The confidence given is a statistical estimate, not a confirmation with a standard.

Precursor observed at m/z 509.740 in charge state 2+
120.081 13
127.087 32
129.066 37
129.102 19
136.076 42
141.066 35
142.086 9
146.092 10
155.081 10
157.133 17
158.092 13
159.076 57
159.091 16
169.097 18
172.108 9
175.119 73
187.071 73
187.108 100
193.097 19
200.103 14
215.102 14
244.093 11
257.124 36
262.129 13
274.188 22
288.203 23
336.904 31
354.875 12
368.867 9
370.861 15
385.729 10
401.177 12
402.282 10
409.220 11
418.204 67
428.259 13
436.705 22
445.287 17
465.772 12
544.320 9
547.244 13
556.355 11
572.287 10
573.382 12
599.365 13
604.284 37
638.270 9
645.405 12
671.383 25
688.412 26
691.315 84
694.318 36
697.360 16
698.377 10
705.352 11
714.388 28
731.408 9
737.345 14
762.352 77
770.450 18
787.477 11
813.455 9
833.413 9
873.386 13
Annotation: 129.066 is b2+ | 158.092 is y1-NH3+ | 159.091 is immonium W | 175.119 is y1+ | 244.093 is int GGE | 257.124 is b3+ | 401.177 is y4-NH3+ | 418.204 is y4+ | 436.705 is y8-H2O++ | 604.284 is y5+ | 691.315 is y6+ | 762.352 is y7+ | 873.386 is y8-NH3+
Suggested sequence: GAQASWGGER
How sure: 99%
Alternative assignments: -
Modified residues: none
Elemental formula: C42H63N15O15
Explained intensity: 33%
Bond coverage: 6 of 9
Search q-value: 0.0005
Source protein: RRM domain-containing protein (PTSG_05929, F2UD70)
Taxon: Salpingoeca rosetta
Neutral mass: 1017.465 Da

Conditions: Digest: trypsin.